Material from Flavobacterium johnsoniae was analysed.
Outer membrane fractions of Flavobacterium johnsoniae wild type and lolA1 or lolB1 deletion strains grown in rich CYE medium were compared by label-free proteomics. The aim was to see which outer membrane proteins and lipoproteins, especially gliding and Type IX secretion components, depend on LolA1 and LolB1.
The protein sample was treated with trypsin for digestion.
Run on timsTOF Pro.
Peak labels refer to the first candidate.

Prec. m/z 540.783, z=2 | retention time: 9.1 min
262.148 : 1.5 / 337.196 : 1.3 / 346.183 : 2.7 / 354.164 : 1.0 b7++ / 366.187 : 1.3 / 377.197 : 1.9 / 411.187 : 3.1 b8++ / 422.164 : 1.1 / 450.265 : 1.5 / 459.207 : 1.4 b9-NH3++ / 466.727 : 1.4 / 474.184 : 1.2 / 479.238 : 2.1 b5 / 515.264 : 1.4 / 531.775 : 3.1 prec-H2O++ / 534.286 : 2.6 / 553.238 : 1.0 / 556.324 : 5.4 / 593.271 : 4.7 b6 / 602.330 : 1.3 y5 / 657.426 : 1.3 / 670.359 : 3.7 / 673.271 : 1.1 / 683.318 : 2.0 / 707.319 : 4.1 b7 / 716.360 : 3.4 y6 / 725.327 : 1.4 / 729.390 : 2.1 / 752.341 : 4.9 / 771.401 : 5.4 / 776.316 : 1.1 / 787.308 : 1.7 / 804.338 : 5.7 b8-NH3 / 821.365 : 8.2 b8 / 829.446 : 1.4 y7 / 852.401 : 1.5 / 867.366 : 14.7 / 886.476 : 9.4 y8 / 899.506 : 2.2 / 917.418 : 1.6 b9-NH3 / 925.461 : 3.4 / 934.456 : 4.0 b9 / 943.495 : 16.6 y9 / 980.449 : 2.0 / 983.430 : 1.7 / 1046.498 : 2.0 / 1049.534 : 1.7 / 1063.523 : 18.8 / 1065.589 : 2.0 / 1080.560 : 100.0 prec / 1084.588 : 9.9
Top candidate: HGGINNNNLK (0.99)
Chemical formula: C44H73N17O15
Theoretical neutral mass: 1079.5472 Da
Intensity explained: 61%
Cleavages seen: 9 of 9